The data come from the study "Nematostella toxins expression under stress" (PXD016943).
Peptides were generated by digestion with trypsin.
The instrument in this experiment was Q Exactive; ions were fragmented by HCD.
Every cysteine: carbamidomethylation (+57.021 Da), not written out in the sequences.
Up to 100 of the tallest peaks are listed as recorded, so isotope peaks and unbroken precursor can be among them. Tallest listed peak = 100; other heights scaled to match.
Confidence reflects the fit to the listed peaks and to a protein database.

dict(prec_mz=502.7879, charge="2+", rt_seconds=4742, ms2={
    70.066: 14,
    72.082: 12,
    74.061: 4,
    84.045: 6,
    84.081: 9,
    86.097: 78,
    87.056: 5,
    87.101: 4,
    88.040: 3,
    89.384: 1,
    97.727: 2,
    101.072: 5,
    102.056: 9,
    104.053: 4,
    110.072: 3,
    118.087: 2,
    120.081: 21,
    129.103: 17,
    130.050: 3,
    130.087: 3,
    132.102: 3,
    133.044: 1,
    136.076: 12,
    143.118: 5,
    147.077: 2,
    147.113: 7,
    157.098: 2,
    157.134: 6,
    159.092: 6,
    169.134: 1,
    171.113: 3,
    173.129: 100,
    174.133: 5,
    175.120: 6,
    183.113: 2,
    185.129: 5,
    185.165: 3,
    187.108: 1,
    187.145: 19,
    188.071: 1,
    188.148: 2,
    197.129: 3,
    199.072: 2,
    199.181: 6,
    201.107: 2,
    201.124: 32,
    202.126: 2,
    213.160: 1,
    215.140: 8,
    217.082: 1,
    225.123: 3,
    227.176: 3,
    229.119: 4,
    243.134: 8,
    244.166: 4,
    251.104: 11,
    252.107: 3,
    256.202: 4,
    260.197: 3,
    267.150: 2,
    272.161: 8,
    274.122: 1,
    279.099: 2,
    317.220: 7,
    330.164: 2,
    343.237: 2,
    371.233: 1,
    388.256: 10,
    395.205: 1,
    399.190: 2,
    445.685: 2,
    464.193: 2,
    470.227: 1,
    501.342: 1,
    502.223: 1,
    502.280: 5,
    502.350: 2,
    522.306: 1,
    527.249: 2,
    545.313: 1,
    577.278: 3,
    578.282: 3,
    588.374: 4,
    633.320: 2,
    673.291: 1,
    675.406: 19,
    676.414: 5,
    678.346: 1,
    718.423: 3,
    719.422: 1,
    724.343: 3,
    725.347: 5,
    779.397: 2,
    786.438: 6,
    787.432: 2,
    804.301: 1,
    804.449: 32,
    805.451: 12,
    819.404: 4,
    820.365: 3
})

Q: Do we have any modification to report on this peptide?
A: No, none to report.

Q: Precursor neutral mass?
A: 1003.561 Da, where the mass equals 2 times (m/z − 1.00728).

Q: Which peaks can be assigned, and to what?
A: [(147.11, "y1 +K"), (260.20, "y2 +L"), (317.22, "y3 +G"), (388.26, "y4 +A"), (588.37, "y6 +SI"), (675.41, "y7 +S"), (804.45, "y8 +E"), (201.12, "b2 +SL"), (330.16, "b3 +E"), (129.10, "y1-H2O"), (130.09, "y1-NH3"), (371.23, "y4-NH3"), (786.44, "y8-H2O"), (183.11, "b2-H2O"), (399.19, "b4-H2O"), (173.13, "a2"), (143.12, "internal GL-CO"), (157.13, "internal IA-CO"), (171.11, "internal GL"), (185.13, "internal IA"), (199.07, "internal ES-H2O"), (215.14, "internal LE-CO"), (217.08, "internal ES"), (225.12, "internal LE-H2O"), (243.13, "internal LE"), (272.16, "internal SIA"), (84.05, "immonium E-H2O"), (84.08, "immonium K-NH3"), (86.10, "immonium L/I"), (102.06, "immonium E"), (87.10, "immonium L/I isotope"), (174.13, "a2 isotope"), (202.13, "b2 isotope"), (676.41, "y7 isotope"), (805.45, "y8 isotope")]

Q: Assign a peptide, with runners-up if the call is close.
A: SLESSIAGLK, high

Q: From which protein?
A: Actin-related protein 2/3 complex subunit (NEMVEDRAFT_v1g236117, A7SZA7), residues 364 to 373.

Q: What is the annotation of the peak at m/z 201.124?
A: The ion observed at m/z 201.124 is b2. It represents the first 2 residues (SL), charge 1+.